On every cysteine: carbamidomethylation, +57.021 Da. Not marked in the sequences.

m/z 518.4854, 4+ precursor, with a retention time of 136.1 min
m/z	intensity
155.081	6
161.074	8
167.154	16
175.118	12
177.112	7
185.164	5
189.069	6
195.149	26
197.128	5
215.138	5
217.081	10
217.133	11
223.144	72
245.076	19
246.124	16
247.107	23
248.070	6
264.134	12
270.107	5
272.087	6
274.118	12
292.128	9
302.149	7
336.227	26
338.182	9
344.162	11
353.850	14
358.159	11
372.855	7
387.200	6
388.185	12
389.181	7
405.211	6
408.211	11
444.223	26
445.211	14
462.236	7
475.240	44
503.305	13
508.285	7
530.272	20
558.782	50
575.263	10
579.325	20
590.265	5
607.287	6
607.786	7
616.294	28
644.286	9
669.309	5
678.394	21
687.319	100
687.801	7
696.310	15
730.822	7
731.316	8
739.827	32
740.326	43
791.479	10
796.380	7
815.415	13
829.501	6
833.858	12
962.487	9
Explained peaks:
175.12  y1 +R
338.18  y2 +Y
475.24  y3 +H
590.27  y4 +D
687.32  y5 +P
344.16  y5++
815.42  y6 +K
408.21  y6++
962.49  y7 +F
530.27  y8++ +P
353.85  y8+++
558.78  y9++ +G
372.86  y9+++
616.29  y10++ +D
696.31  y11++ +C
739.83  y12++ +S
833.86  y14++ +GM
292.13  b2 +QY
405.21  b3 +L
462.24  b4 +G
669.31  y5-H2O
607.29  y10-H2O++
607.79  y10-NH3++
687.80  y11-NH3++
730.82  y12-H2O++
731.32  y12-NH3++
274.12  b2-H2O
387.20  b3-H2O
388.19  b3-NH3
444.22  b4-H2O
445.21  b4-NH3
575.26  b5-H2O
264.13  a2
155.08  int. GP
161.07  int. GM-CO
189.07  int. GM
248.07  int. SC
270.11  int. DGP
302.15  int. GPF
389.18  int. LGMS
740.33  y12++ isotope
Top candidate: QYLGMSCDGPFKPDHYR
ID confidence: confident
PTMs: only the fixed ones
Elemental formula: C91H131N25O27S2
Theoretical neutral mass: 2069.9088 Da
Error: +1.8 ppm
Share of listed intensity explained: 64%
Source protein: Adenosylhomocysteinase (AHCY, P23526)
Position in protein: 415-431
Protein's organism: Homo sapiens

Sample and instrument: Sample: Homo sapiens. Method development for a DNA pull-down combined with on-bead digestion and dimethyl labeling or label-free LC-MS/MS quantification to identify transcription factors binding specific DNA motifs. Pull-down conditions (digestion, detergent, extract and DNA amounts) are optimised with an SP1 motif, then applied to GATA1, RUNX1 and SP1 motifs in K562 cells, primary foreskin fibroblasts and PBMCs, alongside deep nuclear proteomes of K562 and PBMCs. Precursor fragmentation: HCD.